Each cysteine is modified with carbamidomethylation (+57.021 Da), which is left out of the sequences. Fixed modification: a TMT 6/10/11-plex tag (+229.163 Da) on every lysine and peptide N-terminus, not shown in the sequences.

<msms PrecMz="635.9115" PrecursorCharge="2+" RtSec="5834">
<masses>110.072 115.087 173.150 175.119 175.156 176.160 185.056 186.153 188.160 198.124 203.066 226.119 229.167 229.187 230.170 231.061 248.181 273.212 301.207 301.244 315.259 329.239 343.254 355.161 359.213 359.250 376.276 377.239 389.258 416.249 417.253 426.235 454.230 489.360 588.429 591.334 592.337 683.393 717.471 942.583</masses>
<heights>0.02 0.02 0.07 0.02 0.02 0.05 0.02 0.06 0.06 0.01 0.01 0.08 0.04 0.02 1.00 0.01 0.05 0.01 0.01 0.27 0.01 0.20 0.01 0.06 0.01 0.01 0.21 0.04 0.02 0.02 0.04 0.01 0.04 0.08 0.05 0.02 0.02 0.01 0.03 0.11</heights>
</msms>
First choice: VPQEVIK (prob. 0.98)
Modifications: only the fixed ones
Formula: C53[13C]8H105N11[15N]2O15
Monoisotopic mass: 1269.8062 Da
Bonds covered: 5 of 6
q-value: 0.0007
Fragment annotation: y1 = 376.276 | y2 = 489.360 | y3 = 588.429 | y4 = 717.471 | y6 = 942.583 | b1 = 329.239 | b4 = 683.393 | y1-NH3 = 359.250 | a1 = 301.244 | PQE internal = 355.161 | PQEV internal = 454.230 | tag ion = 230.170

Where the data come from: The sample analysed here came from Emiliania huxleyi. The protein sample was treated with trypsin for digestion. Instrument: Q Exactive HF; fragmentation: HCD.